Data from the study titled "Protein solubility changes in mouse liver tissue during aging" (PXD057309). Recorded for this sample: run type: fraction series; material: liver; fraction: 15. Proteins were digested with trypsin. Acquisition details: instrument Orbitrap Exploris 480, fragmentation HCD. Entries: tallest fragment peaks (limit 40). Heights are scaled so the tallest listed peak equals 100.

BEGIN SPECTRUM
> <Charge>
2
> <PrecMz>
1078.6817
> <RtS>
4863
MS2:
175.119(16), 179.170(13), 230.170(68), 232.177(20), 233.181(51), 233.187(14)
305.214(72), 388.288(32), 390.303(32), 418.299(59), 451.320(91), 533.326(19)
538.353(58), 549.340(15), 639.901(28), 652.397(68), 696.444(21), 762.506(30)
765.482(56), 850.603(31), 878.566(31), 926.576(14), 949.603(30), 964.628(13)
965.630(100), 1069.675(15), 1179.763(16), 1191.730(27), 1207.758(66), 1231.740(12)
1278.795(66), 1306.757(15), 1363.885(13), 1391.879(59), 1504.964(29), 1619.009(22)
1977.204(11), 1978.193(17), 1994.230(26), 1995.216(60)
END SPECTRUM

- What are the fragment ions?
  451.320 y1 +K(tmtpro), 538.353 y2 +S, 652.397 y3 +N, 765.482 y4 +L, 878.566 y5 +L, 949.603 y6 +A, 1191.730 y8 +LE, 1306.757 y9 +D, 418.299 b1 +(tmtpro)-L, 850.603 b2 +K(tmtpro), 965.630 b3 +D, 1207.758 b5 +LE, 1278.795 b6 +A, 639.901 b6++, 1391.879 b7 +L, 696.444 b7++, 1504.964 b8 +L, 1619.009 b9 +N, 390.303 a1, 1179.763 a5, 1363.885 a7, 1069.675 p-H2O++, 305.214 whole tag

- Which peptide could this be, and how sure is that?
  (tmtpro)-LK(tmtpro)DLEALLNSK(tmtpro) (confidence 0.99)